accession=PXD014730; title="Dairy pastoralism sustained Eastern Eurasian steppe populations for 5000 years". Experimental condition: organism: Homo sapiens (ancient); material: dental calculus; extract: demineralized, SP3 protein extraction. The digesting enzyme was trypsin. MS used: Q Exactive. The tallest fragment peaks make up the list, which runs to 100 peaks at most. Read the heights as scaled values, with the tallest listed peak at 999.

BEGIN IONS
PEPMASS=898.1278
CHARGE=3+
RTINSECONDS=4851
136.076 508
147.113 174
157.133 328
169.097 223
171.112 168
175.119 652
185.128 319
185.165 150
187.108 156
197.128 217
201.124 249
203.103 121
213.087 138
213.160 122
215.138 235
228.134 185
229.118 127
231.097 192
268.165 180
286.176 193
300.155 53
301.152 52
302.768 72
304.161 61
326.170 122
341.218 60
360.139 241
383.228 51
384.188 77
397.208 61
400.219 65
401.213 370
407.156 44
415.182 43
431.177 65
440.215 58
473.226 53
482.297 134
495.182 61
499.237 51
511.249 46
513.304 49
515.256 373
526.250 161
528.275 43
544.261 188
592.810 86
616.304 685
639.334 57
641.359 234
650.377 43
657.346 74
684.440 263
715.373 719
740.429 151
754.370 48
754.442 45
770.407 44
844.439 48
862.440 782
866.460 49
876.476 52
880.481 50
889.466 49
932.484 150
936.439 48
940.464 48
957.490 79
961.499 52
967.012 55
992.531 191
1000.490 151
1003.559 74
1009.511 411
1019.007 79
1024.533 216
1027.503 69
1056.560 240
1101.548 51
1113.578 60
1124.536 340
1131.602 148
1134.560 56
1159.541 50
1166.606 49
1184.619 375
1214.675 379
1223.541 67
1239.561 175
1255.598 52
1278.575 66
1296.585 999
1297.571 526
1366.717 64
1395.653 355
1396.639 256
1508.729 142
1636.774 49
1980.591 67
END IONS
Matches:
1. ALTEEIGDKVQIVGDDFFVTNPER (prob. 90%)
Monoisotopic mass: 2691.3392 Da
Precursor mass error: +8.3 ppm
Matched intensity: 66%
Observed mass: 2691.362 Da
Order not shown by the fragments: A1-L2, G7-D8
Annotated peaks: 157.133 is a2 | 171.112 is int IG | 175.119 is y1 | 185.128 is b2 | 185.165 is int IV-CO | 197.128 is int LT-H2O | 201.124 is int VT | 203.103 is int TE-CO | 213.087 is int TE-H2O | 213.160 is int IV | 215.138 is int LT | 228.134 is int VQ | 231.097 is int TE | 268.165 is b3-H2O | 286.176 is b3 | 300.155 is int EIG | 301.152 is int GDK | 304.161 is y2 | 341.218 is int VQI | 360.139 is int TEE | 384.188 is y3-NH3 | 397.208 is b4-H2O | 400.219 is int GDKV | 401.213 is y3 | 415.182 is int EIGD | 473.226 is int LTEE | 515.256 is y4 | 526.250 is b5-H2O | 544.261 is b5 | 592.810 is b11++ | 616.304 is y5 | 639.334 is b6-H2O | 657.346 is b6 | 715.373 is y6 | 862.440 is y7 | 932.484 is y16++ | 940.464 is b9-NH3 | 957.490 is b9 | 1009.511 is y8 | 1056.560 is b10 | 1124.536 is y9 | 1166.606 is b11-H2O | 1184.619 is b11 | 1239.561 is y10 | 1278.575 is y11-H2O | 1296.585 is y11 | 1395.653 is y12 | 1508.729 is y13